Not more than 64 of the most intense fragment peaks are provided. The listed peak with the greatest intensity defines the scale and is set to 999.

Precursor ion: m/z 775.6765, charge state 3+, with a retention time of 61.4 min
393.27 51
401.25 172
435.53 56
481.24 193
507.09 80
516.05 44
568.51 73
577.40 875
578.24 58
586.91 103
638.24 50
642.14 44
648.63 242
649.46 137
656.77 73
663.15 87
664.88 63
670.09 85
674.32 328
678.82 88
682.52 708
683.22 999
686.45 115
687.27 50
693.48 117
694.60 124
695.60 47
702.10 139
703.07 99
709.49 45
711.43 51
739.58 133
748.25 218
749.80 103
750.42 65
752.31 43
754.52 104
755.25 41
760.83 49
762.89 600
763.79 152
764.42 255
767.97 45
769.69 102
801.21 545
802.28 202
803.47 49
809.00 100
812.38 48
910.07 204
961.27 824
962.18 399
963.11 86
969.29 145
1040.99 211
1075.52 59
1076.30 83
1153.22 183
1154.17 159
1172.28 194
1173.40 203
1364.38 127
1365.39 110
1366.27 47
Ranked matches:
1. (+229.16)-NGDWVC(+57.02)PNPSC(+57.02)GNMNFAR [confident]
Mods: a TMT 6/10/11-plex tag on the N-terminus, carbamidomethylation on C6 and carbamidomethylation on C11
Elemental formula: C94[13C]4H146N29[15N]O30S3
Precursor mass error: -0.5 ppm
Matched intensity: 61%
Backbone bonds with an ion: 12 of 17
From protein: TAF15 RNA polymerase II, TATA box binding protein (TBP)-associated factor (Taf15, Q8BQ46)
Taxon: Mus musculus
Neutral mass: 2324.008 Da
Order not shown by the fragments: N1-D3, P7-N8, P9-S10, F16-A17
Fragment ions: 393.27 y3 | 507.09 y4 | 638.24 y5 | 752.31 y6 | 809.00 y7 | 969.29 y8 | 1153.22 y10 | 577.40 y10 2+ | 1364.38 y12 | 683.22 y12 2+ | 762.89 y13 2+ | 812.38 y14 2+ | 516.05 b3 | 702.10 b4 | 801.21 b5 | 961.27 b6 | 481.24 b6 2+ | 1172.28 b8 | 678.82 b10 2+ | 910.07 b14 2+ | 1076.30 b17 2+ | 749.80 b11-H2O 2+ | 401.25 b2 or b5 2+ | 769.69 precursor-H2O 3+ | 802.28 b5 M+1 | 962.18 b6 M+1 | 1154.17 y10 M+1 | 1365.39 y12 M+1

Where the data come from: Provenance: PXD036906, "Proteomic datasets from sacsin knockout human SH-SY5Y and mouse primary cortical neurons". Biological source: Mus musculus. Proteolytic enzyme: trypsin. Method used for fragmentation: CID. The fragment scans are low resolution (about ±0.5 m/z).